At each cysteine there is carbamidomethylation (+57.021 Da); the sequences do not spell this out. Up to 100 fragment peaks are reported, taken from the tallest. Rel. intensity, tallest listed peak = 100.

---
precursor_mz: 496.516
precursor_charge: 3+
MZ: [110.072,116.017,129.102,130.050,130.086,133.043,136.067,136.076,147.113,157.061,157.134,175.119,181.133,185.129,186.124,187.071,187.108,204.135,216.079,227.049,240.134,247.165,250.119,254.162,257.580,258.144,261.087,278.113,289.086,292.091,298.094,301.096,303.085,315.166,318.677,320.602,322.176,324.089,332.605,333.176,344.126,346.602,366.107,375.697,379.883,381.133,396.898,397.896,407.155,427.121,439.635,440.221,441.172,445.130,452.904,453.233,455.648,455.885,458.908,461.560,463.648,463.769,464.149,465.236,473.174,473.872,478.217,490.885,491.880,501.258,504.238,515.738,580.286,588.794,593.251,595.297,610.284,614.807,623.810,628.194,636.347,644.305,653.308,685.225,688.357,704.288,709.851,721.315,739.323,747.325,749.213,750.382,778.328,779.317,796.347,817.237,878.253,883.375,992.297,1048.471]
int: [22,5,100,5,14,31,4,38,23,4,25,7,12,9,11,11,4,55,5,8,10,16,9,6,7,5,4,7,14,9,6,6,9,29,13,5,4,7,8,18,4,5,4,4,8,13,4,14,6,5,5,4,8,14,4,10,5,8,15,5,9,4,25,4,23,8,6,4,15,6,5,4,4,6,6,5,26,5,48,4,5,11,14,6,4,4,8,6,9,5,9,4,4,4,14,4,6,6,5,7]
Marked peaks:
ion	m/z
y1 +K	147.113
y2 +G	204.135
y3 +E	333.176
y5 +NY	610.284
y6 +E	739.323
y7 +G	796.347
y8 +S	883.375
b3 +CM[Oxidation]H	445.130
b4^2 +C	303.085
b5^2 +S	346.602
b6 +G	749.213
b7 +E	878.253
b7^2	439.635
b8 +N	992.297
y1-H2O	129.102
y1-NH3	130.086
y2-H2O	186.124
y2-NH3	187.108
y3-H2O	315.166
y5-NH3	593.251
y6-H2O	721.315
y7-H2O	778.328
y7-NH3	779.317
b3-CH4SO	381.133
b3-H2O	427.121
b5-CH4SO	628.194
b6-CH4SO	685.225
b6-H2O^2	366.107
a1	133.043
internal-ENY	407.155
immonium H	110.072
immonium Y	136.076
Candidate peptides:
#1 CM[Oxidation]HCSGENYEGK (confidence 99%)
Modified residues: oxidation on M2; Cleavages seen: 9 of 11

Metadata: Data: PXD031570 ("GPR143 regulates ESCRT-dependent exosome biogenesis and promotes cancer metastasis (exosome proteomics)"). Sample organism: Homo sapiens. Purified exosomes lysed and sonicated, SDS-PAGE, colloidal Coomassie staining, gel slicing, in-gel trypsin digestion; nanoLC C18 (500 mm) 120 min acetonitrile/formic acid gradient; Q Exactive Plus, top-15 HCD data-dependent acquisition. Conditions of this sample: strain: MCF7; material: exosomes.